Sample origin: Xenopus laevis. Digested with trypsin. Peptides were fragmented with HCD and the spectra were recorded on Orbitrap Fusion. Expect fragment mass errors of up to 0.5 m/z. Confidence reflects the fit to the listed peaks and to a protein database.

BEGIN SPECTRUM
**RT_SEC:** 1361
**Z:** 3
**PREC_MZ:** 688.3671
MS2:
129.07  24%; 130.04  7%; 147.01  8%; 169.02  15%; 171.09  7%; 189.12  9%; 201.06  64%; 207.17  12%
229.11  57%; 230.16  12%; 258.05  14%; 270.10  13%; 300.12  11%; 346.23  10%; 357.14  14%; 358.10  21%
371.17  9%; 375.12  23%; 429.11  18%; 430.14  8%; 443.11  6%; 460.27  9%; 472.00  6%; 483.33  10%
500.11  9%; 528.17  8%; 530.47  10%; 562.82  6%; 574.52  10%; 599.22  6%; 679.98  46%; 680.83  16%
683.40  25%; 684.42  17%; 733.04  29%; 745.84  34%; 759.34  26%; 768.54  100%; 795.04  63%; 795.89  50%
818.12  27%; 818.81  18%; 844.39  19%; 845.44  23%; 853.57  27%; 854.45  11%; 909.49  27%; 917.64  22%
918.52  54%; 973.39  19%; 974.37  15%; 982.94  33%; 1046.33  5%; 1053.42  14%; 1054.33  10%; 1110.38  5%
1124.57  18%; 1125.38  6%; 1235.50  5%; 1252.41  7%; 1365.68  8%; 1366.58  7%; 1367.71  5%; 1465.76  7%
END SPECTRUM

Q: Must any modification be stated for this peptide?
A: No modifications to list.

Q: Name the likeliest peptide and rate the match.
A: VEEAVAVLQAHQAKENAQK (0.99)

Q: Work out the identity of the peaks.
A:
129.07,y1-H2O
147.01,y1
201.06,a2
229.11,b2
258.05,y2-NH3
346.23,y3
358.10,b3
429.11,b4
443.11,y4-NH3
460.27,y4
528.17,b5
562.82,y10 2+
574.52,b11 2+
599.22,b6
683.40,y12 2+
733.04,y13 2+
759.34,y14-H2O 2+
768.54,y14 2+
818.12,y15 2+
853.57,y16 2+
982.94,y18 2+
1053.42,y9
1054.33,y9 isotope
1124.57,y10
1125.38,y10 isotope
1235.50,y11-NH3
1252.41,y11
1365.68,y12
1366.58,y12 isotope

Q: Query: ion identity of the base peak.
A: m/z 768.54 is y14 2+: the last 14 residues (AVLQAHQAKENAQK), charge 2+.

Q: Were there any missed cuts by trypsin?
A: Total missed: 1 (after K14).